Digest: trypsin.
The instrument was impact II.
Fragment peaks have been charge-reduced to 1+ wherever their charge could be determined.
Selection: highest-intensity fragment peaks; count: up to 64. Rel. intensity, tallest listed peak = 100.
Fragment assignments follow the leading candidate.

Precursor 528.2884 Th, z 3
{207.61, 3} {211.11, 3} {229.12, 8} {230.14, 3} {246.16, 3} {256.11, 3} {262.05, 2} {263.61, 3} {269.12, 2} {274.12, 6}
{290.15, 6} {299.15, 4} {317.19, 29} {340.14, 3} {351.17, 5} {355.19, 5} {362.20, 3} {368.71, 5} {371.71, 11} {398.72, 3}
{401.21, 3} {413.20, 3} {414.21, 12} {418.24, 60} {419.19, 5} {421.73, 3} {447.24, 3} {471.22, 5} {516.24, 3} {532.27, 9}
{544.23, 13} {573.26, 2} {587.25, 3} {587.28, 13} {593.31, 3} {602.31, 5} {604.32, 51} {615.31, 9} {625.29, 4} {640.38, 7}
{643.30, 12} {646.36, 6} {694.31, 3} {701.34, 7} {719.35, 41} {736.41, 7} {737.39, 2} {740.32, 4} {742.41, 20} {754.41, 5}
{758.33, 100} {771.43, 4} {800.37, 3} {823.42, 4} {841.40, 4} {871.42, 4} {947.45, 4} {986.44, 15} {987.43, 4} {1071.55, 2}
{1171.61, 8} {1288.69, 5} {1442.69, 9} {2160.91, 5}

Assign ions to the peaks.
y2 = 290.15, y3 = 419.19, y4 = 532.27, y6 = 742.41, y6++ = 371.71, b3 = 414.21, b3++ = 207.61, b5 = 640.38, b6 = 754.41, b6-H2O = 736.41, b6-NH3 = 737.39, b6-H2O++ = 368.71

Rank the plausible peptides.
RQELLNSPLIEDR
How sure: 99%